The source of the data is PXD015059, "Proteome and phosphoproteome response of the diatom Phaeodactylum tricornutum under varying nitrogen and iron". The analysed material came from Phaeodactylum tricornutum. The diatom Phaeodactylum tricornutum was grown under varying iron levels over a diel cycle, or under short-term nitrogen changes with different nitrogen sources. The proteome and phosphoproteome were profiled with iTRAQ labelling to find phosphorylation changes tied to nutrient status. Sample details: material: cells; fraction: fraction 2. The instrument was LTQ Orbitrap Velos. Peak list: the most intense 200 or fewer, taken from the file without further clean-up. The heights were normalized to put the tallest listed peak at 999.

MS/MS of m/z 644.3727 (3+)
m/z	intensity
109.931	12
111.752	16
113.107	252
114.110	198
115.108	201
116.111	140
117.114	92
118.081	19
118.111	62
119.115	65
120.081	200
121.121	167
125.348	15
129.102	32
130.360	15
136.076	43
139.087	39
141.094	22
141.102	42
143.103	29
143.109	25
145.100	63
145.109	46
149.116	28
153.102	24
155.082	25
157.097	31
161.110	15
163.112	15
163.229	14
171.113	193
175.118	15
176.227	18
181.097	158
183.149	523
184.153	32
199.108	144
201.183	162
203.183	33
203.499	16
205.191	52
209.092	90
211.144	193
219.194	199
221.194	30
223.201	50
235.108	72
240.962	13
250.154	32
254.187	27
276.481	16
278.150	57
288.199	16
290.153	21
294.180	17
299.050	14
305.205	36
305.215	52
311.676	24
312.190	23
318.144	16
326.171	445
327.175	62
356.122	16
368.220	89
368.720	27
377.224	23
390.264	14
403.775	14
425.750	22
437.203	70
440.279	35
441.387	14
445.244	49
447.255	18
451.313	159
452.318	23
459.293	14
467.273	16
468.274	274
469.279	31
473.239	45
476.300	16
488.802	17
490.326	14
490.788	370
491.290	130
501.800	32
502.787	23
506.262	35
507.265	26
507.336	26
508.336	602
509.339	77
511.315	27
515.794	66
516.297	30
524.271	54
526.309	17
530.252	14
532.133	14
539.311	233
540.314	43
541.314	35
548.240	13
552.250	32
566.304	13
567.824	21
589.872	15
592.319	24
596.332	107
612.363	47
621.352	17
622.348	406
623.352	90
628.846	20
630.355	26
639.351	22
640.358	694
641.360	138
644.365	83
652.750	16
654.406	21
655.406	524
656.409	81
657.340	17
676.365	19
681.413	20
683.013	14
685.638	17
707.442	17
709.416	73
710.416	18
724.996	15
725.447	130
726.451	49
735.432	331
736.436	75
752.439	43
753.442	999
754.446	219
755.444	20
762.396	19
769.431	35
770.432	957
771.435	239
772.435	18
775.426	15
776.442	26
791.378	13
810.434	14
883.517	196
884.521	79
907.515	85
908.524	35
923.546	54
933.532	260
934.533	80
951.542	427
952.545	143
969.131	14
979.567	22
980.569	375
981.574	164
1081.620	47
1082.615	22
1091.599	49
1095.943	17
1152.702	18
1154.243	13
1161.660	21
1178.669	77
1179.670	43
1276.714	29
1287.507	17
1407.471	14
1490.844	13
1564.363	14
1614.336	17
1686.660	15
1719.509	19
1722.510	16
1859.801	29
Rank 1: (+304.21)-YATLPTPIDFGK(+304.21)
How sure: very strong
Alternative assignments: none close
Modified residues: an iTRAQ 8-plex tag on the N-terminus and an iTRAQ 8-plex tag on K12
Precursor mass error: -3.2 ppm
Bond coverage: 11 of 11
Stretches of unproven order: none
Peak assignments: 113.107 tag reporter; 114.110 tag reporter; 115.108 tag reporter; 116.111 tag reporter; 117.114 tag reporter; 118.111 tag reporter; 119.115 tag reporter; 121.121 tag reporter; 136.076 immonium Y; 171.113 internal PT-CO; 181.097 internal PT-H2O; 183.149 internal LP-CO; 184.153 internal LP-CO+i; 199.108 internal PT; 211.144 internal LP; 294.180 internal TLP-H2O; 305.215 intact tag; 312.190 internal TLP; 326.171 internal PID; 327.175 internal PID+i; 440.279 a1; 451.313 y1; 452.318 y1+i; 468.274 b1; 469.279 b1+i; 473.239 internal PIDF; 490.326 y2-H2O; 490.788 y6^2; 491.290 y6^2+i; 508.336 y2; 509.339 y2+i; 511.315 a2; 524.271 internal PTPID; 530.252 internal PIDFG; 539.311 b2; 540.314 b2+i; 612.363 a3; 622.348 b3-H2O; 623.352 b3-H2O+i; 640.358 b3; 641.360 b3+i; 644.365 parent^3; 655.406 y3; 656.409 y3+i; 725.447 a4; 726.451 a4+i; 735.432 b4-H2O; 736.436 b4-H2O+i; 753.442 b4; 754.446 b4+i; 755.444 b4+2i; 770.432 y4; 771.435 y4+i; 772.435 y4+2i; 883.517 y5; 884.521 y5+i; 923.546 a6; 933.532 b6-H2O; 934.533 b6-H2O+i; 951.542 b6; 952.545 b6+i; 980.569 y6; 981.574 y6+i; 1081.620 y7; 1082.615 y7+i; 1178.669 y8; 1179.670 y8+i; 1276.714 b9